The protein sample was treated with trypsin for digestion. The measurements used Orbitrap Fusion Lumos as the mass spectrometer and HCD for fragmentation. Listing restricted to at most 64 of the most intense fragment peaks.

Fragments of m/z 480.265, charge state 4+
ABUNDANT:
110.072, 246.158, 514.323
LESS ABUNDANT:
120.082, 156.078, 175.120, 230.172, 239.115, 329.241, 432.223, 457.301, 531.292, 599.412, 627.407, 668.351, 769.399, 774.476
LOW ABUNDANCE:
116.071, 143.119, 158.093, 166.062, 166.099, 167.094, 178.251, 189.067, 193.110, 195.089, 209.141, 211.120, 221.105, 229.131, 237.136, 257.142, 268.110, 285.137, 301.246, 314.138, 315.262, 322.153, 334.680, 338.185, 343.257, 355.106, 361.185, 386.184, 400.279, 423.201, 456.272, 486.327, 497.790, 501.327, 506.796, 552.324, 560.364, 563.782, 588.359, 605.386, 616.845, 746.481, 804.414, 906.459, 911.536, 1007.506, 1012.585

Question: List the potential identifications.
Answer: [+229.1629]-VAGGIFHTHTHVADAR
Confidence: secure
Other possibilities: nothing close

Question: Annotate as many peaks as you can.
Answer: 175.12: y1, 246.16: y2, 361.19: y3, 432.22: y4, 531.29: y5, 668.35: y6, 334.68: y6^2, 769.40: y7, 257.14: y7^3, 906.46: y8, 1007.51: y9, 329.24: b1, 400.28: b2, 457.30: b3, 514.32: b4, 627.41: b5, 774.48: b6, 911.54: b7, 456.27: b7^2, 1012.59: b8, 506.80: b8^2, 158.09: y1-17, 229.13: y2-17, 563.78: y10-18^2, 497.79: b8-18^2, 616.85: b10-18^2, 301.25: a1, 486.33: a4, 599.41: a5, 746.48: a6, 209.14: int HV-28, 211.12: int HT-28, 221.11: int HT-18, 237.14: int HV, 239.12: int HT, 285.14: int FH, 338.19: int THV, 386.18: int FHT, 423.20: int HVAD, 110.07: immonium H, 120.08: immonium F, 230.17: intact tag